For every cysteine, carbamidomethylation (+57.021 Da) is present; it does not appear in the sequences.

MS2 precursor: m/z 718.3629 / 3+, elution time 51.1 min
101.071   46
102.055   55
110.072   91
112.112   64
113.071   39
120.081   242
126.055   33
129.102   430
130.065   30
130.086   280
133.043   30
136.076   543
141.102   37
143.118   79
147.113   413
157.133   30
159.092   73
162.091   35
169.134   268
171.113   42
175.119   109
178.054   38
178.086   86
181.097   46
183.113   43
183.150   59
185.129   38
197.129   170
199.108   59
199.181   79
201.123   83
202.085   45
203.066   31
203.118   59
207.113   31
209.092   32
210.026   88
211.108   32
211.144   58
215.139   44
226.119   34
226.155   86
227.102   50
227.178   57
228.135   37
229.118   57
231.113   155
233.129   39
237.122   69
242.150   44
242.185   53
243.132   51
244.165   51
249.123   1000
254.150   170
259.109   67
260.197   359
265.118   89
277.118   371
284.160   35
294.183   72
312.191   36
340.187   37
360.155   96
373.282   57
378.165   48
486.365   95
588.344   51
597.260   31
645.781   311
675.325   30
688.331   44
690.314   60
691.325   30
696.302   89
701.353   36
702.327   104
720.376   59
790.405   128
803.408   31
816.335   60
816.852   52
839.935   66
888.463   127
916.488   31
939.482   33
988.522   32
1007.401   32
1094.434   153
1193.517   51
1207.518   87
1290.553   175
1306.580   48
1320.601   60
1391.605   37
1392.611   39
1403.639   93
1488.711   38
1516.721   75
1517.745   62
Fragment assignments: 120.081 F immonium; 129.102 y1-H2O; 130.086 y1-NH3; 136.076 Y immonium; 147.113 y1; 169.134 internal-PV-CO; 171.113 internal-TP-CO; 181.097 internal-TP-H2O; 197.129 internal-PV; 199.108 internal-TP; 199.181 internal-LI-CO; 201.123 internal-DL-CO; 203.066 internal-SD; 227.178 internal-LI; 229.118 internal-DL; 237.122 internal-YT-CO; 242.185 y2-H2O; 249.123 a2; 259.109 b2-H2O; 260.197 y2; 265.118 internal-YT; 277.118 b2; 284.160 internal-PVS; 360.155 b3-H2O; 373.282 y3; 378.165 b3; 486.365 y4; 588.344 y10 2+; 790.405 y14 2+; 839.935 y15 2+; 888.463 y16 2+
Candidate: [Acetyl]-AYTPVSSDDDRGFVDLIIK
Conf.: 99%
Mods: acetylation on the N-terminus
Matched intensity: 56%
Cleavages seen: 9 of 18
Source protein: NADH-cytochrome b5 reductase 2 (CYB5R2, Q6BCY4)
Location: 68-86
Organism: Homo sapiens
Precursor neutral mass: 2152.067 Da
Order taken from the database: A1-Y2, S6-D9, D10-D15

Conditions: The sample was obtained from Homo sapiens. Experimental condition: material: ejaculated spermatozoa. Proteins were cut into peptides with trypsin. Precursors were fragmented using HCD.